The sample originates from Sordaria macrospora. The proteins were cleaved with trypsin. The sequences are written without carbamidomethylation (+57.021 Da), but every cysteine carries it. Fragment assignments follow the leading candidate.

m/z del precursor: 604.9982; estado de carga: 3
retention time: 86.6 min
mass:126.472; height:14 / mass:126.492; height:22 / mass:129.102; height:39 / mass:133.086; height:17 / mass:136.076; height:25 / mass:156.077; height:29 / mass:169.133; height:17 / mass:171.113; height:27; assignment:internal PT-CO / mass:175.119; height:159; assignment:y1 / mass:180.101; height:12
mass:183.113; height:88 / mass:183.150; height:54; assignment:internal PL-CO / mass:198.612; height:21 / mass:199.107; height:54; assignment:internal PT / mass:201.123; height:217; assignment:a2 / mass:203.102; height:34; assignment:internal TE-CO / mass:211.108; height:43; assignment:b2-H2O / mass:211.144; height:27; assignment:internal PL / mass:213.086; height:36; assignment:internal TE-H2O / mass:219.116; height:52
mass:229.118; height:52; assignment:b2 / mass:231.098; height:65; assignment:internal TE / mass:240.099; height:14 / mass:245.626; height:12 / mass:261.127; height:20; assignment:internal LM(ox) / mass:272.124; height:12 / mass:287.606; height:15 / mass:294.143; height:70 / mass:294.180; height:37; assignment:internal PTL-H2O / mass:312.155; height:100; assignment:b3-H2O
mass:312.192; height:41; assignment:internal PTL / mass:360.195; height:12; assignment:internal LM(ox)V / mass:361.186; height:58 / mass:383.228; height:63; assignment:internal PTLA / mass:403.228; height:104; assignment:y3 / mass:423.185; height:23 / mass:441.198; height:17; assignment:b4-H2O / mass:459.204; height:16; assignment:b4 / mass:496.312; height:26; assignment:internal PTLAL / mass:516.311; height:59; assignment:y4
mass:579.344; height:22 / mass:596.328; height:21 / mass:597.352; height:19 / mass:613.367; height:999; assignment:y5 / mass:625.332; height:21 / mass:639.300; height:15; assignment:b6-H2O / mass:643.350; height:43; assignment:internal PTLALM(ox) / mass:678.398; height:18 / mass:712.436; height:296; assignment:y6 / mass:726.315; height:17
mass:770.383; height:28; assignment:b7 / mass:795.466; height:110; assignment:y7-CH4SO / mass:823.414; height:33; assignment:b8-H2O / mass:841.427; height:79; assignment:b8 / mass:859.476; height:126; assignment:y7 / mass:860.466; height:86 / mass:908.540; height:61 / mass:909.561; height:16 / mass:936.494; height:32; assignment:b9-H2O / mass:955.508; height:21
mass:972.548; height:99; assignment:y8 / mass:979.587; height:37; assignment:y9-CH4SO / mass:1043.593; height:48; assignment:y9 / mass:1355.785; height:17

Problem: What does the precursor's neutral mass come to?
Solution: 1811.973 Da [(m/z − 1.00728) × 3].

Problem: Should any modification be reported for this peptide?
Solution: Yes, it has oxidation on M10.

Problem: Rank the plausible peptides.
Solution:
1) EVTEPTLALM(ox)VPLLDR [very high, 99%]

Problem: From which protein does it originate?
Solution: Elongation factor 3 (SMACR_03040, A0A8S8ZNZ7), residues 244 to 259.

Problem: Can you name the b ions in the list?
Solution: b2, b4, b7 and b8.

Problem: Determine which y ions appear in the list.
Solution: y1, y3, y4, y5, y6, y7, y8 and y9.